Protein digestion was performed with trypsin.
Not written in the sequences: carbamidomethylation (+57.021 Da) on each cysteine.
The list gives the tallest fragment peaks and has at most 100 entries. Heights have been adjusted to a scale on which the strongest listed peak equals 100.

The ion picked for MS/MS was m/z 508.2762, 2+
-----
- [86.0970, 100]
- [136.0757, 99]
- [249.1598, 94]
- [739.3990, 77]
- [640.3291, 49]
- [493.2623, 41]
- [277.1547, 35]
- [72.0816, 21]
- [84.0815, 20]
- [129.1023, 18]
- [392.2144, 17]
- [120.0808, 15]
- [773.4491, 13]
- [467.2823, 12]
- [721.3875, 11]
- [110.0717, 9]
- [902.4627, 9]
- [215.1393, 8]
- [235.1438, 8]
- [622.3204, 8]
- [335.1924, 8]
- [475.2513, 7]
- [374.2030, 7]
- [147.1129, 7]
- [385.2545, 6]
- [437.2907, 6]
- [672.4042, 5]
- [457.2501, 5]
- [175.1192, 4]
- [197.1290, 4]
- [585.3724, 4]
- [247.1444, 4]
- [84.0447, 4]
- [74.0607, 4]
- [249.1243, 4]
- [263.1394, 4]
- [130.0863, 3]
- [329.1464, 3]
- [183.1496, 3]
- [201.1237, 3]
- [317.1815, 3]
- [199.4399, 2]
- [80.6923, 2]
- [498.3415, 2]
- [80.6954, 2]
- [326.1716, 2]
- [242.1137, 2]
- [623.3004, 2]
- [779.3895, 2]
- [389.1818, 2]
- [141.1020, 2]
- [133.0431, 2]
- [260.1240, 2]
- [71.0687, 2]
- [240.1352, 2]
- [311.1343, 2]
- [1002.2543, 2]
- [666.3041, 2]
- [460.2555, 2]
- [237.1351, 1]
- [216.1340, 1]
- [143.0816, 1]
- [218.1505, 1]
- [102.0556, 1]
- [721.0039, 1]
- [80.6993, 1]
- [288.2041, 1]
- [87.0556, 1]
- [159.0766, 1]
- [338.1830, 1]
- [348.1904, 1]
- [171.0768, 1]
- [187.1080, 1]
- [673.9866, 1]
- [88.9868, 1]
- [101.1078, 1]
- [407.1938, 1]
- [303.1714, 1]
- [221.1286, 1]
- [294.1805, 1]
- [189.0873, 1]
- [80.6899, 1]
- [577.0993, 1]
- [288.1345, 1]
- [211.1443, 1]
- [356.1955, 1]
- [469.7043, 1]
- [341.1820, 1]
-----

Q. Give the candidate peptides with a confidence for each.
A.
- LYVFTGTSK (99%)

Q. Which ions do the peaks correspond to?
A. [(86.0970, "Imm-L/I"), (136.0757, "Imm-Y"), (249.1598, "a2"), (739.3990, "y7"), (640.3291, "y6"), (493.2623, "y5"), (277.1547, "b2"), (72.0816, "Imm-V"), (84.0815, "Imm-K-NH3"), (129.1023, "y1-H2O"), (392.2144, "y4"), (120.0808, "Imm-F"), (721.3875, "y7-H2O"), (902.4627, "y8"), (235.1438, "internal YV-CO"), (622.3204, "y6-H2O"), (335.1924, "y3"), (475.2513, "y5-H2O"), (374.2030, "y4-H2O"), (147.1129, "y1"), (247.1444, "internal VF"), (74.0607, "Imm-T"), (249.1243, "internal FT"), (263.1394, "internal YV"), (130.0863, "y1-NH3"), (317.1815, "y3-H2O"), (242.1137, "internal TGT-H2O"), (623.3004, "y6-NH3"), (260.1240, "internal TGT"), (216.1340, "y2-H2O"), (159.0766, "internal TG"), (348.1904, "internal VFT"), (171.0768, "internal TS-H2O"), (101.1078, "Imm-K"), (407.1938, "internal FTGT"), (221.1286, "internal FT-CO"), (189.0873, "internal TS")]

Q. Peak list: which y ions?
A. y1, y3, y4, y5, y6, y7 and y8.